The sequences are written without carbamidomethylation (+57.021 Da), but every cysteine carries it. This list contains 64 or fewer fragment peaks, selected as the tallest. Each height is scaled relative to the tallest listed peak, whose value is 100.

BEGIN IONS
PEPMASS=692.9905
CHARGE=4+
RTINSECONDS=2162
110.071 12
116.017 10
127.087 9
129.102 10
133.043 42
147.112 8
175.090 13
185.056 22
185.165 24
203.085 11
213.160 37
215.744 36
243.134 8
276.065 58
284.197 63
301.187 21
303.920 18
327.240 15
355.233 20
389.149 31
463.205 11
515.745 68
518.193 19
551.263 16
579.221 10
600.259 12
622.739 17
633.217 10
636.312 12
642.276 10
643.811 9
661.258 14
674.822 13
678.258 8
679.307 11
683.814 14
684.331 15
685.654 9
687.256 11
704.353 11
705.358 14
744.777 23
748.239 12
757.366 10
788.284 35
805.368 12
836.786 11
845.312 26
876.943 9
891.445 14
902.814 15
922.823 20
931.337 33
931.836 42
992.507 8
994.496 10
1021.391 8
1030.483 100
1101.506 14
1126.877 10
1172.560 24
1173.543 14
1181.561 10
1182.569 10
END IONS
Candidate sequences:
  CDLEDDCGDNSDESHCEMHQCR	high
PTMs: only the fixed ones
Chemical formula: C101H153N35O47S5
From protein: Sortilin-related receptor (Sorl1, O88307)
Order not shown by the fragments: C1-D2, H15-M18, Q20-R22
Identified fragments:
463.205	y3+
600.259	y4+
579.221	y8++
622.739	y9++
687.256	y10++
744.777	y11++
788.284	y12++
845.312	y13++
902.814	y14++
931.337	y15++
276.065	b2+
389.149	b3+
518.193	b4+
633.217	b5+
748.239	b6+
678.258	y10-H2O++
836.786	y13-NH3++
922.823	y15-NH3++
133.043	a1+
110.071	imm(H)
931.836	y15++ isotope

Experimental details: The biological source of the sample is Mus musculus. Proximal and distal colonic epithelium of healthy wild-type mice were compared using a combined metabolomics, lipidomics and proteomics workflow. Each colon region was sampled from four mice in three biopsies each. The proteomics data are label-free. Proteolysis: trypsin. Precursors were fragmented using HCD; instrument: Q Exactive HF-X.